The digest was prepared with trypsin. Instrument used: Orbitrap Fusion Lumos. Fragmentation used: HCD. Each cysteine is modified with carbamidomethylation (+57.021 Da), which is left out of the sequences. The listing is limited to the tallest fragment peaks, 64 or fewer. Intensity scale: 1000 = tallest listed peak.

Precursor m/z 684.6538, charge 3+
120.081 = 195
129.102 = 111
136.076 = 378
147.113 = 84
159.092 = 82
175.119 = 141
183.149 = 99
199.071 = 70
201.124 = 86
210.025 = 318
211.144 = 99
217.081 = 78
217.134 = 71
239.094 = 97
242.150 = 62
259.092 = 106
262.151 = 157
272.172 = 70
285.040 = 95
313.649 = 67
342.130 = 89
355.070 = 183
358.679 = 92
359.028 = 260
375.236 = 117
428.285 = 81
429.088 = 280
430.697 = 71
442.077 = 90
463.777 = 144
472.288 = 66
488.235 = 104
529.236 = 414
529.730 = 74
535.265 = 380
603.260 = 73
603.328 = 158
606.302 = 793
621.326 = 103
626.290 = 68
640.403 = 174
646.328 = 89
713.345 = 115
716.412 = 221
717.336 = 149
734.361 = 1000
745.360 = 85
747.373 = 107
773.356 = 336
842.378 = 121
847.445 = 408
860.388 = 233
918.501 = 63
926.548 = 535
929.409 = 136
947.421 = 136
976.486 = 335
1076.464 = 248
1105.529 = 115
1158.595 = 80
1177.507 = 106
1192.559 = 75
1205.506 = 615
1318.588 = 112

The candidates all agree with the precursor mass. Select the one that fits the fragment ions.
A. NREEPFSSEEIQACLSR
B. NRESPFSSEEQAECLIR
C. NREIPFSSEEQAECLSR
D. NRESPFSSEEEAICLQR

Select A (NREEPFSSEEIQACLSR). Counting the matched b and y ions gives 21 for A, 1 for B, 4 for C and 1 for D.

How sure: 99%
Peak assignments: immonium F = 120.081; y1 = 175.119; int. SE-H2O = 199.071; int. LS = 201.124; int. SE = 217.081; int. IQ = 242.150; int. EE = 259.092; y2 = 262.151; b5²⁺ = 313.649; y6-H2O²⁺ = 358.679; y3 = 375.236; b7²⁺ = 430.697; b4 = 529.236; b9-H2O²⁺ = 529.730; y4 = 535.265; b10²⁺ = 603.260; y5 = 606.302; b5 = 626.290; y6-NH3 = 717.336; y6 = 734.361; a6 = 745.360; b6 = 773.356; b7-H2O = 842.378; y7 = 847.445; b7 = 860.388; b8-H2O = 929.409; b8 = 947.421; y8 = 976.486; b9 = 1076.464; y9 = 1105.529; a10 = 1177.507; y10 = 1192.559; b10 = 1205.506; b11 = 1318.588